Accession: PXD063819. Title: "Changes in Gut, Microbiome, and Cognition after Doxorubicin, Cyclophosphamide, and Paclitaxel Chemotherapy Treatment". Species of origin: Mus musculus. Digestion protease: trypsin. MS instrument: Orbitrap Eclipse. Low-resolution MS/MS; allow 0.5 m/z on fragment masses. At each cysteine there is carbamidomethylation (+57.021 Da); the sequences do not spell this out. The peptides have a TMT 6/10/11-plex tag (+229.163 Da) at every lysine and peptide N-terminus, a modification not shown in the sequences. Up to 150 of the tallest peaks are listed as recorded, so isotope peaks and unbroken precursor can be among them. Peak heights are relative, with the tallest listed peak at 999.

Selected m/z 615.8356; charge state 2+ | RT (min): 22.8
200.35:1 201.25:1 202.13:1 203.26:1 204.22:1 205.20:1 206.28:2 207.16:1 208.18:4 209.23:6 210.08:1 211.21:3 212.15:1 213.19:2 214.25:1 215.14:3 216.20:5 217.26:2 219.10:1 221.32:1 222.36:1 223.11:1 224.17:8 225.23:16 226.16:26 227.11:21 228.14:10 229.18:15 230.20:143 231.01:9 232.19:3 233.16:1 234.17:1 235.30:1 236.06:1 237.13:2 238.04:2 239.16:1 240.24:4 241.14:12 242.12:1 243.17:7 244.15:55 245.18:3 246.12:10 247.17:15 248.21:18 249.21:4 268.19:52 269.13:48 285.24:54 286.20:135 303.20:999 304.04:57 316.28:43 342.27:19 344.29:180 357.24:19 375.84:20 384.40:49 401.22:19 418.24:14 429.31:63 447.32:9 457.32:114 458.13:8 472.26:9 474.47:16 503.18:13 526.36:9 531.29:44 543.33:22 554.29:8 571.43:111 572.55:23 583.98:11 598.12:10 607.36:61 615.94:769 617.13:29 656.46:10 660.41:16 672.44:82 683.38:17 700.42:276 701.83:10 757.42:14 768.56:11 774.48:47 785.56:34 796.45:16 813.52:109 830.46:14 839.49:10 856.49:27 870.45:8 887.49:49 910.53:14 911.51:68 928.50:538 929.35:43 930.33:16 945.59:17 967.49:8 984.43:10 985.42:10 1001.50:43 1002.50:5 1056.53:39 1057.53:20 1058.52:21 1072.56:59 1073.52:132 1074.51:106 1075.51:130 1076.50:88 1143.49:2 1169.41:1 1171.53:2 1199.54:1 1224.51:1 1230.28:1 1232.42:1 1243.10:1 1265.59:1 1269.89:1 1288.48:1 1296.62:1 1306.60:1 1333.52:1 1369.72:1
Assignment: NLNELDQR (99%)
Mods: only the fixed ones; Explained intensity: 56%; Backbone bonds with an ion: 7 of 7; From protein: Cis-retinol/3alpha hydroxysterol short-chain dehydrogenase-like protein (Rdh16f2, Q8K3M1); Taxon: Mus musculus; Order not shown by the fragments: none
Peak annotations: [(285.24, "y2-H2O"), (286.20, "y2-NH3"), (303.20, "y2"), (316.28, "a1"), (344.29, "b1"), (429.31, "a2"), (457.32, "b2"), (458.13, "b2 13C"), (531.29, "y4"), (543.33, "a3"), (571.43, "b3"), (572.55, "b3 13C"), (672.44, "a4"), (700.42, "b4"), (774.48, "y6"), (785.56, "a5"), (813.52, "b5"), (887.49, "y7"), (911.51, "b6-NH3"), (928.50, "b6"), (929.35, "b6 13C"), (1056.53, "b7"), (1057.53, "b7 13C")]